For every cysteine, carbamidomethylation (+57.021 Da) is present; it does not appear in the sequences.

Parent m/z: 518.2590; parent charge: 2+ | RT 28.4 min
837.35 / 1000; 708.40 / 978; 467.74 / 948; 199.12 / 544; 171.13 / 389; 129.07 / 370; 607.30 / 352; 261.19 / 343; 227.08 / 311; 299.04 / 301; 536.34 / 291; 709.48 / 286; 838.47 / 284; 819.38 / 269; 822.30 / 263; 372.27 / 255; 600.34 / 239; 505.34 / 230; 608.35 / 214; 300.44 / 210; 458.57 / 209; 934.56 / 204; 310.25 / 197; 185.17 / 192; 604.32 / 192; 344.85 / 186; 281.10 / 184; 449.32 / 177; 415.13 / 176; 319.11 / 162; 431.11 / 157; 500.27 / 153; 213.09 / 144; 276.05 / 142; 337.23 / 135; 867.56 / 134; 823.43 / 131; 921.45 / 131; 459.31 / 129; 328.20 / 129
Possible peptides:
1. TPETAFQNK - very high, 99%
Formula: C45H70N12O16
Monoisotopic mass: 1034.5033 Da
Explained intensity: 59%
Backbone bonds with an ion: 6 of 8
Precursor neutral mass: 1034.503 Da
Order taken from the database: F6-Q7, N8-K9
Fragment annotation: y2 +NK at 261.19 | y4 +FQ at 536.34 | y5 +A at 607.30 | y6 +T at 708.40 | y7 +E at 837.35 | y8 +P at 934.56 | y8^2 at 467.74 | b2 +TP at 199.12 | b3 +E at 328.20 | b5 +TA at 500.27 | y1-H2O at 129.07 | y3-NH3 at 372.27 | b3-H2O at 310.25 | a2 at 171.13 | y6 M+1 at 709.48 | y7 M+1 at 838.47

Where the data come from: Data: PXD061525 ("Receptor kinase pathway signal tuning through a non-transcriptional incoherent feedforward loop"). Organism(s): Arabidopsis thaliana. Experimental condition: treatment: CLE45 peptide; material: roots; dose: 20 nM; time: 3 h treatment; extract: anti-GFP immunoprecipitate, gel lane 15-250 kDa. Enzymatic digestion was performed using trypsin. Note that the instrument was Orbitrap Fusion. Low-resolution MS/MS; allow 0.5 m/z on fragment masses.